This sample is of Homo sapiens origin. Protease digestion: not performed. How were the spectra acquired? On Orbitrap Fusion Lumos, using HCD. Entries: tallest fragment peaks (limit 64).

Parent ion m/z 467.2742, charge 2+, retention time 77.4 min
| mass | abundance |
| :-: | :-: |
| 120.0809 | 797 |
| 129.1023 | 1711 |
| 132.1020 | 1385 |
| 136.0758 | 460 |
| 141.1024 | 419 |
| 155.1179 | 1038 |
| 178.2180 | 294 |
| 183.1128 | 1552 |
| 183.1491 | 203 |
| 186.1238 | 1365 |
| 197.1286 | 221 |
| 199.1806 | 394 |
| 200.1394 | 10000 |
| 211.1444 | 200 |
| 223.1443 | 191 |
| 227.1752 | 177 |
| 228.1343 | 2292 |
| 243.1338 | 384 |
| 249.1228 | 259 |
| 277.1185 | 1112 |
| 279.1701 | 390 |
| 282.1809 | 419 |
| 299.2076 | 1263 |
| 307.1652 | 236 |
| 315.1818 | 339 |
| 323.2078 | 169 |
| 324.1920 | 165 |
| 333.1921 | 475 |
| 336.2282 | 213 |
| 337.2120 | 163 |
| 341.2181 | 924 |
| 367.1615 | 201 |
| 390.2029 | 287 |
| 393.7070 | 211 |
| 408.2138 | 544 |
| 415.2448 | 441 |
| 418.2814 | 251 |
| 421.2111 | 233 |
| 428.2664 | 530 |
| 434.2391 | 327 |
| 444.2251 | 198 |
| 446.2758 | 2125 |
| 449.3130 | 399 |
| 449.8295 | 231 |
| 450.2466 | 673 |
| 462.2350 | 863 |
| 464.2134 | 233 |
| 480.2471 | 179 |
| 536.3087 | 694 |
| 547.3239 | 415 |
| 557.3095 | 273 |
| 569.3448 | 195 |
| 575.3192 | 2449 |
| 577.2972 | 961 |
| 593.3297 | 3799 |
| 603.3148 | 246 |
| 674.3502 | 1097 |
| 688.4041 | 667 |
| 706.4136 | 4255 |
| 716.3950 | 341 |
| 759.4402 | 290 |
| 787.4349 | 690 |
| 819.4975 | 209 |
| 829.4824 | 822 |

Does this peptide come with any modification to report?
No, none to report.

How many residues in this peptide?
Residues: 8.

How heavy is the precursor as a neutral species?
932.534 Da [(m/z − 1.00728) × 2].

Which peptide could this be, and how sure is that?
NLLGKFEL
Reliability: high, 99%

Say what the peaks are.
immonium F: 120.0809
y1: 132.1020
int GK: 186.1238
int LL-CO: 199.1806
a2: 200.1394
int LL: 227.1752
b2: 228.1343
y2-H2O: 243.1338
int FE-CO: 249.1228
int FE: 277.1185
int LGK: 299.2076
b3-H2O: 323.2078
b3-NH3: 324.1920
int GKF: 333.1921
b3: 341.2181
y3-H2O: 390.2029
y3: 408.2138
int LGKF: 446.2758
int GKFE: 462.2350
y4: 536.3087
y5-H2O: 575.3192
y5: 593.3297
y6-H2O: 688.4041
y6: 706.4136
y7: 819.4975

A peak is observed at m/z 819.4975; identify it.
The signal at m/z 819.4975 is annotated y7: the last 7 residues (LLGKFEL), charge 1+.

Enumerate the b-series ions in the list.
b2 and b3.

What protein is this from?
Heat shock cognate 71 kDa protein (HSPA8, P11142), residues 454 to 461.